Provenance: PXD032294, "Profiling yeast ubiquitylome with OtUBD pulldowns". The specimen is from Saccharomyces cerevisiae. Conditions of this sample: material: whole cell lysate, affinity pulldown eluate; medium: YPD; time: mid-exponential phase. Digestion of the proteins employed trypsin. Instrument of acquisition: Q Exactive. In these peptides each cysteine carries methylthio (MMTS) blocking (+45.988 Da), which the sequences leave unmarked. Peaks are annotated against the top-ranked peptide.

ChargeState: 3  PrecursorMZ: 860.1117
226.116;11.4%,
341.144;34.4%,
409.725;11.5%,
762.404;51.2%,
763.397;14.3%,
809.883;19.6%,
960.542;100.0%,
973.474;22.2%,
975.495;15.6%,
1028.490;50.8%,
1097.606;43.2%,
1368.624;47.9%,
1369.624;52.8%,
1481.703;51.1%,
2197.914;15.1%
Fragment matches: 762.404 [y_7], 960.542 [y_9 +VV], 1097.606 [y_10 +H], 1028.490 [b_8], 1368.624 [b_11 +PQD], 1481.703 [b_12 +L], 809.883 [b_13++ +H], 226.116 [internal PQ], 341.144 [internal PQD], 1369.624 [b_11 M+1]
Ranking:
  LREWQNSNPQDLHVVTSQISAR (about even, 60%)
Observed mass: 2577.313 Da